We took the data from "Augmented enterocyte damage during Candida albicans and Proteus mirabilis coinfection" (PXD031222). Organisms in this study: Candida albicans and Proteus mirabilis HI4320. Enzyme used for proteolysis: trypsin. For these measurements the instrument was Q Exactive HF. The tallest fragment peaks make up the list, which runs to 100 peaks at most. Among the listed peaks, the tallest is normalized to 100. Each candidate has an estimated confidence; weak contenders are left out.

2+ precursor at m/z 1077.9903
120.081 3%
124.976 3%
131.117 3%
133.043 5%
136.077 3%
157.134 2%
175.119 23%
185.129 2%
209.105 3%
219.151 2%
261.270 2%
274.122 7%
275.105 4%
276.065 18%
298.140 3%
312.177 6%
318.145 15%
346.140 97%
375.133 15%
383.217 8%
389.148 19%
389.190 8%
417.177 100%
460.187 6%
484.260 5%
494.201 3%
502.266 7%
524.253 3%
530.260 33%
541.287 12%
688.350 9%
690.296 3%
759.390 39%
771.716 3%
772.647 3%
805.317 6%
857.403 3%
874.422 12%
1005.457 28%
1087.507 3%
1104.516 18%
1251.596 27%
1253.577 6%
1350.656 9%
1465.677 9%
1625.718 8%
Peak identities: 175.12 -> y1 +R, 312.18 -> y2 +H, 383.22 -> y3 +A, 484.26 -> y4 +T, 541.29 -> y5 +G, 688.35 -> y6 +F, 759.39 -> y7 +A, 874.42 -> y8 +D, 1005.46 -> y9 +M, 1104.52 -> y10 +V, 1251.60 -> y11 +F, 1350.66 -> y12 +V, 1465.68 -> y13 +D, 1625.72 -> y14 +C[Carbamidomethyl], 275.11 -> b2 +[Gln->pyro-Glu]-QY, 346.14 -> b3 +A, 417.18 -> b4 +A, 530.26 -> b5 +L, 690.30 -> b6 +C[Carbamidomethyl], 805.32 -> b7 +D, 524.25 -> y5-17, 857.40 -> y8-17, 1087.51 -> y10-17, 318.15 -> a3, 502.27 -> a5, 157.13 -> int. AL-28, 185.13 -> int. AL, 274.12 -> int. LC[Carbamidomethyl], 276.07 -> int. C[Carbamidomethyl]D, 375.13 -> int. C[Carbamidomethyl]DV, 389.15 -> int. LC[Carbamidomethyl]D, 460.19 -> int. ALC[Carbamidomethyl]D, 120.08 -> immonium F, 133.04 -> immonium C(cam), 136.08 -> immonium Y
Best hit: [Gln->pyro-Glu]-QYAALC[Carbamidomethyl]DVFVMDAFGTAHR
Est. probability: 0.99
PTMs: cyclisation to pyroglutamate on the N-terminus and carbamidomethylation on C6 | Chemical formula: C96H139N25O28S2 | Calculated monoisotopic mass: 2153.9663 Da | Explained intensity: 94% | Bonds covered: 17 of 18 | Taxon: Proteus mirabilis | Precursor neutral mass: 2153.966 Da | Stretches of unproven order: Q1-Y2